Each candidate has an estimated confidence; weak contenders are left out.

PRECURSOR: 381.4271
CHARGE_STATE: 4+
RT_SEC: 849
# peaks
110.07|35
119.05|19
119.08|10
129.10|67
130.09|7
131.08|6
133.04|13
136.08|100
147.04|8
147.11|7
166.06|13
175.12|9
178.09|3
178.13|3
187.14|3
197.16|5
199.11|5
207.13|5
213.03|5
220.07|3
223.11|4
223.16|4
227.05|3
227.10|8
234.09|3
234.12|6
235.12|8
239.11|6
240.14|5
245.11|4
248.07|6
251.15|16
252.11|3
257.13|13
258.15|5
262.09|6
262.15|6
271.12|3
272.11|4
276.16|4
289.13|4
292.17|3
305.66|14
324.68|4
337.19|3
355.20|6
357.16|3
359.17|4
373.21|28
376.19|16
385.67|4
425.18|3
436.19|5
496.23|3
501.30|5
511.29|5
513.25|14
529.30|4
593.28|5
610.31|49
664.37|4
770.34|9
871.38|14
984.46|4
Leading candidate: YSC(cam)KITC(cam)PHNSR
Chance of being right: 99%
Other candidates: none found
Modifications: carbamidomethylation on C3 and carbamidomethylation on C7; Monoisotopic mass: 1521.6817 Da; Share of listed intensity explained: 55%; Observed mass: 1521.679 Da; Stretches of unproven order: Y1-K4
Peak assignments:
Imm-H	110.07
Imm-C(cam)	133.04
Imm-Y	136.08
y1	175.12
int PH-CO	207.13
int SC(cam)-CO	220.07
a2	223.11
int PH	235.12
int SC(cam)	248.07
int HN	252.11
y4^2	257.13
int TC(cam)	262.09
y2	262.15
int C(cam)K	289.13
y5^2	305.66
y3-NH3	359.17
y3	376.19
y6^2	385.67
y7^2	436.19
y4-NH3	496.23
y4	513.25
y5-NH3	593.28
y5	610.31
y6	770.34
y7	871.38
y8	984.46

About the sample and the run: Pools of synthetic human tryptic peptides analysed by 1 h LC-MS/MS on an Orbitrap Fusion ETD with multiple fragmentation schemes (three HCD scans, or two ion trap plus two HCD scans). Conditions of this sample: run type: standard. Fragmentation by HCD. These are synthetic peptides, not a digest.